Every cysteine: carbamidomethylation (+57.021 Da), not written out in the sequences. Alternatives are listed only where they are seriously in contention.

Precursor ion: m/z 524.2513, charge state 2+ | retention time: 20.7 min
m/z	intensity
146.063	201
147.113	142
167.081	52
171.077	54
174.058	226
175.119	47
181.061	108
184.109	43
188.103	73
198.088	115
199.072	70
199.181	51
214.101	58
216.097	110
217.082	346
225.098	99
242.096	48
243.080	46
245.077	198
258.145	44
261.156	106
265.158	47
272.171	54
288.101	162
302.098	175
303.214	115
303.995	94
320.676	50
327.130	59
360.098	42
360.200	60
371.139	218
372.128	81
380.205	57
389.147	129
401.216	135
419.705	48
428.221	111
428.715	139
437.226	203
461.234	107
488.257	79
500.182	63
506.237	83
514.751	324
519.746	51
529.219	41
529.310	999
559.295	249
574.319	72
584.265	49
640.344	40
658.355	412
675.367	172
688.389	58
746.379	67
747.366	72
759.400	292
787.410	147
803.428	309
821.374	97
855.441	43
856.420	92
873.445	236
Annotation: 147.113 = y1, 217.082 = a2, 245.077 = b2, 261.156 = y2, 302.098 = b3, 461.234 = y4, 574.319 = y5, 675.367 = y6, 803.428 = y8
Best hit: DEGATLAENK
Conf.: confident
Modified residues: none
Formula: C42H70N12O19
Error: +0.0 ppm
Explained intensity: 19%
Bond coverage: 7 of 9
Organism: Bos taurus
Measured neutral mass: 1046.488 Da
Order taken from the database: D1-E2, A7-E8

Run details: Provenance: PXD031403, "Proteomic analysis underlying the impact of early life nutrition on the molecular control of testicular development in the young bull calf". This sample is of Bos taurus origin. The sample: material: testes parenchyma. Digestion protease: trypsin. MS/MS on Q Exactive, fragmentation by HCD.